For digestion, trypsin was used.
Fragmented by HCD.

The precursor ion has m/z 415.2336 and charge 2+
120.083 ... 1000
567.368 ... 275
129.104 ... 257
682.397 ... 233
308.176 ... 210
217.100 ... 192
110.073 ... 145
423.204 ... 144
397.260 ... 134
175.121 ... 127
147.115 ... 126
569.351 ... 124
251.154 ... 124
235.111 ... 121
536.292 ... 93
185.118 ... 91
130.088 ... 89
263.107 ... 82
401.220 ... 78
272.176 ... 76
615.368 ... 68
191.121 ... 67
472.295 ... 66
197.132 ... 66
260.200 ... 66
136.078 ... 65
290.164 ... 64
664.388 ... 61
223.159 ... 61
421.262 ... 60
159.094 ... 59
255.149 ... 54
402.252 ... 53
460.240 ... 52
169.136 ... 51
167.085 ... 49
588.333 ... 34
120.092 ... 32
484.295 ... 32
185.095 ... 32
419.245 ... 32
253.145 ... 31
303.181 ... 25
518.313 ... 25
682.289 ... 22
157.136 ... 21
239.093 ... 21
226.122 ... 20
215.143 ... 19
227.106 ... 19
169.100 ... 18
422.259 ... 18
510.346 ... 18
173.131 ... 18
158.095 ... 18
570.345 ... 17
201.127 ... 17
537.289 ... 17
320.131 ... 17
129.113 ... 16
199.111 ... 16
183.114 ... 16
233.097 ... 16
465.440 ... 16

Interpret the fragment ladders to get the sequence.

Precursor neutral mass is 828.453 Da (m/z 415.2336, charge state 2+).

y ladder (C-terminus first), start = water + proton (19.018):
y1 147.115: +128.097 = K
y2 260.200: +113.085 = L/I
y3 397.260: +137.060 = H
y4 510.346: +113.086 = L/I
y5 567.368: +57.022 = G
y6 682.397: +115.029 = a gap consistent with D
The gap from the last y ion to the whole peptide (MH+) is 147.06, which corresponds to F

Series: b; read from: N-terminus; start: a proton (1.007):
b2 263.107: +262.100 = tentatively D + F, or M + M, order unknown
b3 320.131: +57.024 = G

Together the steps give F<115.029>GLHLK, with each open stretch written as its mass. Any L could be I.

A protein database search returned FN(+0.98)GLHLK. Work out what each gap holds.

115.029 Da is N(+0.98), whose residues add up to 115.027.
Total: 828.449 Da calculated, 828.453 Da from the precursor.

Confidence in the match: probable
Fragment ions:
mz,ion
120.083,imm F
567.368,y5
129.104,y1-H2O
682.397,y6
308.176,internal GLH
110.073,imm H
423.204,internal N(+0.98)GLH
397.260,y3
147.115,y1
251.154,internal LH
235.111,a2
130.088,y1-NH3
263.107,b2
260.200,y2
223.159,internal LH-CO
421.262,internal GLHL
510.346,y4
320.131,b3